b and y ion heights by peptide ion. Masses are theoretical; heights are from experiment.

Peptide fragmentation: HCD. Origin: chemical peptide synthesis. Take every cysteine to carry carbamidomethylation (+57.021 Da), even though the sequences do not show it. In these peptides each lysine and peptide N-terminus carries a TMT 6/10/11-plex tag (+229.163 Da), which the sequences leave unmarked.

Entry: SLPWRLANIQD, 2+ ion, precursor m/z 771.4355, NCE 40
430.286  100 <b2>;
317.202  95 <b1>;
584.345  59 <b8++>;
1112.585  52 <y9>;
435.263  29 <b5++>;
1167.684  18 <b8>;
527.324  16 <b7++>;
704.917  16 <b10++>;
713.418  16 <b4>;
262.103  12 <y2>;
1225.669  11 <y10>;
134.045  8 <y1>;
640.887  8 <b9++>;
491.805  7 <b6++>;
829.453  7 <y7>

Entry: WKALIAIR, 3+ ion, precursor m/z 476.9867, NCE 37
479.318  100 <b4++>;
175.119  88 <y1>;
571.379  86 <b6++>;
535.860  84 <b5++>;
422.776  31 <b3++>;
507.355  22 <y7++>;
656.445  17 <y6>;
387.257  16 <b2++>;
472.324  13 <y4>;
416.250  10 <b1>;
359.240  8 <y3>;
585.408  8 <y5>;
957.629  5 <b4>;
288.203  4 <y2>;
1070.713  3 <b5>;
844.545  2 <b3>;
773.507  1 <b2>

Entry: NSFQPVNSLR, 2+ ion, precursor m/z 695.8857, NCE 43
175.119  100 <y1>;
706.372  67 <b4>;
431.245  62 <b2>;
344.213  50 <b1>;
578.314  48 <b3>;
685.399  24 <y6>;
288.203  17 <y2>;
375.235  13 <y3>;
489.278  9 <y4>;
1047.558  7 <y9>;
813.458  5 <y7>;
960.526  5 <y8>;
902.493  4 <b6>;
1216.652  4 <b9>;
1016.536  3 <b7>;
588.346  2 <y5>;
803.425  2 <b5>

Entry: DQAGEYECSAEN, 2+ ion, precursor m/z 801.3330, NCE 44
730.357  100 <b5>;
345.197  38 <b1>;
473.256  37 <b2>;
601.314  37 <b4>;
544.293  31 <b3>;
893.420  21 <b6>;
133.061  20 <y1>;
1022.463  9 <b7>;
262.103  2 <y2>;
1182.494  1 <b8>

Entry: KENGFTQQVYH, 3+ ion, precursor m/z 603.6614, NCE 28
696.388  100 <b8++>;
156.077  87 <y1>;
745.922  86 <b9++>;
319.140  40 <y2>;
827.454  39 <b10++>;
632.359  29 <b7++>;
568.329  12 <b6++>;
517.805  10 <b5++>;
418.208  4 <y3>;
358.739  3 <b2++>;
415.760  3 <b3++>;
444.271  3 <b4++>;
294.218  1 <b1++>

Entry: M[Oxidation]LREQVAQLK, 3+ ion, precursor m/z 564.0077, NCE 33
376.276  100 <y1>;
489.360  100 <y2>;
617.418  65 <y3>;
688.456  60 <y4>;
657.409  45 <y9++>;
601.332  29 <b8++>;
388.220  25 <b4++>;
501.784  22 <b6++>;
600.867  16 <y8++>;
452.250  15 <b5++>;
787.524  14 <y5>;
323.699  9 <b3++>;
377.206  7 <b1>;
915.582  7 <y6>;
309.213  6 <y3++>;
490.290  6 <b2>;
1044.625  5 <y7>;
344.731  4 <y4++>

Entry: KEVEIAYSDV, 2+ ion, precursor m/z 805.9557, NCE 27
747.416  100 <b9++>;
646.387  66 <b7++>;
564.855  64 <b6++>;
689.903  43 <b8++>;
529.337  26 <b5++>;
1128.703  8 <b6>;
1057.666  6 <b5>;
233.113  5 <y2>;
320.145  5 <y3>;
483.209  5 <y4>;
944.582  5 <b4>;
815.539  3 <b3>;
1291.766  3 <b7>;
554.246  2 <y5>;
587.428  2 <b1>;
716.471  2 <b2>;
667.330  1 <y6>